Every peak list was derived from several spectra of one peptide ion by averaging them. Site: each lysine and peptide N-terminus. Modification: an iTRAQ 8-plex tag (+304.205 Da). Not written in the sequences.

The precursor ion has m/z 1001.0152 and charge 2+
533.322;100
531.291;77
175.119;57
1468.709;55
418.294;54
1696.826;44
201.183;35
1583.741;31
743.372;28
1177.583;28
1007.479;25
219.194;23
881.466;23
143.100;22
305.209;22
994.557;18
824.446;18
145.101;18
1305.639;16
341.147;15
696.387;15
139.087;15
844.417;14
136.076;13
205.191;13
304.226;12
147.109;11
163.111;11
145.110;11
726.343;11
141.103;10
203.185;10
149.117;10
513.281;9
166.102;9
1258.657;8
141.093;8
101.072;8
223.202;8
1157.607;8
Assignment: LDYQGIYTPDQVER
How sure: 99%
PTMs: only the fixed ones | Formula: C82[13C]7H137N22[15N]O29 | Matched intensity: 71% | Bonds covered: 10 of 13 | From protein: Large ribosomal RNA subunit accumulation protein YceD (yceD, P0AB28)
Fragment assignments:
Q immonium: 101.072
Y immonium: 136.076
y1: 175.119
whole tag: 305.209
internal PDQ: 341.147
b1: 418.294
y4-H2O: 513.281
y4: 531.291
b2: 533.322
b3: 696.387
y6-NH3: 726.343
y6: 743.372
b4: 824.446
y7: 844.417
b5: 881.466
b6: 994.557
y8: 1007.479
b7: 1157.607
y10: 1177.583
b8: 1258.657
y11: 1305.639
y12: 1468.709
y13: 1583.741

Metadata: This sample is of Escherichia coli origin. Which fragmentation method? HCD.